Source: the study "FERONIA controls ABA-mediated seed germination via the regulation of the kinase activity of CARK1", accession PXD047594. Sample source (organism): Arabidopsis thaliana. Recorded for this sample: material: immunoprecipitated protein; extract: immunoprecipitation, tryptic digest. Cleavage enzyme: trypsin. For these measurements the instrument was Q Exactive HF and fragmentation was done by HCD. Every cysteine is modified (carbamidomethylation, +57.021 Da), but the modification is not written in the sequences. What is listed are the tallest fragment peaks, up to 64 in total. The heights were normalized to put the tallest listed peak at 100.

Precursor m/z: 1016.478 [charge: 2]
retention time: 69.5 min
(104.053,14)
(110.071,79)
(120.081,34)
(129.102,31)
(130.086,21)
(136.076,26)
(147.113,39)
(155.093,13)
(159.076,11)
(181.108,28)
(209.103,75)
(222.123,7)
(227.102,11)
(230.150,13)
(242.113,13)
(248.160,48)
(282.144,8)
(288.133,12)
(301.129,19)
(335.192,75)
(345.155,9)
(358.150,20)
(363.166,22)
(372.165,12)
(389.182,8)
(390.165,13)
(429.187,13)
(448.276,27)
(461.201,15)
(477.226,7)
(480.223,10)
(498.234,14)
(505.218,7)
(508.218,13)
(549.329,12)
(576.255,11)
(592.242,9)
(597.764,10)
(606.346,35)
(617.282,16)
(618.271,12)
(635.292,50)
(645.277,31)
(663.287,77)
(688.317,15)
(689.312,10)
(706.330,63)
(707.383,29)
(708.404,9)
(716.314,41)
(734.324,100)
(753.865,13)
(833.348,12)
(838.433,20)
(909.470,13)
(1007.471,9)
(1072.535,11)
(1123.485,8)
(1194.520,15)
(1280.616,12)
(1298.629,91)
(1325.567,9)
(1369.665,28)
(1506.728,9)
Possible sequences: {"GTFGYHAPEYAMTGTLSTK": "very high, 99%"}
Elemental formula: C91H134N22O29S | Share of listed intensity explained: 87% | Bond coverage: 15 of 18 | Observed mass: 2030.941 Da | Peptide ends: one end was not made by the enzyme
Matched peaks:
104.053,Imm-M
110.071,Imm-H
120.081,Imm-F
129.102,y1-H2O
130.086,y1-NH3
136.076,Imm-Y
147.113,y1
159.076,b2
181.108,int HA-CO
209.103,int HA
227.102,int PE
230.150,y2-H2O
248.160,y2
288.133,b3-H2O
301.129,int YH
335.192,y3
345.155,b4-H2O
358.150,int GYH
363.166,b4
372.165,int YHA
390.165,int PEY
429.187,int GYHA
448.276,y4
461.201,int APEY
505.218,int FGYH
508.218,b5-H2O
549.329,y5
592.242,int PEYAM
597.764,b11^2
606.346,y6
635.292,a6
645.277,b6-H2O
663.287,b6
706.330,a7
716.314,b7-H2O
734.324,b7
753.865,y14^2
838.433,y8
909.470,y9
1007.471,prec-H2O^2
1072.535,y10
1123.485,b10
1194.520,b11
1280.616,y12-H2O
1298.629,y12
1325.567,b12
1369.665,y13
1506.728,y14